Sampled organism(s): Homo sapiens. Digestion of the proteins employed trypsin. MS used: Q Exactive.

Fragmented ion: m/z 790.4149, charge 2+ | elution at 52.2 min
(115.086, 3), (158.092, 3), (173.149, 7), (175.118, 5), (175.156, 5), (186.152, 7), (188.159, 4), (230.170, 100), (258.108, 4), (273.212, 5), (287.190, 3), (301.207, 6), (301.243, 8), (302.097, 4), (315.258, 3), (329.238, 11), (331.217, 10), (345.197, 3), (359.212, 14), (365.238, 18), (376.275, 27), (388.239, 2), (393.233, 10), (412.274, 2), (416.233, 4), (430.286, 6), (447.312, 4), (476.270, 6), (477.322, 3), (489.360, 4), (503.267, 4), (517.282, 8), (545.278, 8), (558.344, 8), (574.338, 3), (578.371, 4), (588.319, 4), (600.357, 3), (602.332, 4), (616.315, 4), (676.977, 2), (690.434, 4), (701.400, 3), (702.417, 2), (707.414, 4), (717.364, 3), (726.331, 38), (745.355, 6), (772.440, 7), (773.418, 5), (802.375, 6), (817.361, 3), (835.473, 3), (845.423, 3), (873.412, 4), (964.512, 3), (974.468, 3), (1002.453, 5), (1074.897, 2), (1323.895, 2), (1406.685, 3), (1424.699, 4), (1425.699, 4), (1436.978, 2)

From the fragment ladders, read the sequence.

The precursor's neutral mass is 1578.815 Da, given m/z 790.4149 and charge 2+.

The y series is read from the C-terminus and starts from water plus a proton (19.018):
y1 376.275: +357.257 = K(+229.16)
y2 477.322: +101.047 = T
y3 578.371: +101.049 = T
y4 707.414: +129.043 = E
y 835.473: +128.059 = perhaps Q, or A + G (order unknown)
y 964.512: +129.039 = E
Intact peptide (MH+) less the final y ion: 615.31 = residues not identified by this step

b ladder (N-terminus first), start = proton (1.007):
b1 359.212: +358.205 = E with the terminal +229.16
b2 416.233: +57.021 = G
b3 545.278: +129.045 = E
b4 616.315: +71.037 = A
b5 745.355: +129.040 = E
b6 802.375: +57.020 = G
b7 873.412: +71.037 = A
b8 1002.453: +129.041 = E
Delta mass, final b ion to full peptide (MH+ minus water): 559.36 = residues not identified by this step

With a calculated mass of 1578.814 Da, [+229.1629]-EGEAEGAETTK[+229.1629] is the matched peptide.

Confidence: 99%
Peak annotations: y1 +K[+229.1629] = 376.275, y2 +T = 477.322, y3 +T = 578.371, y4 +E = 707.414, y6 +GA = 835.473, y7 +E = 964.512, b1 +[+229.1629]-E = 359.212, b2 +G = 416.233, b3 +E = 545.278, b4 +A = 616.315, b5 +E = 745.355, b6 +G = 802.375, b7 +A = 873.412, b8 +E = 1002.453, a1 = 331.217, a2 = 388.239, a3 = 517.282, a4 = 588.319, a5 = 717.364, a7 = 845.423, a8 = 974.468, int GEA = 258.108, tag ion = 230.170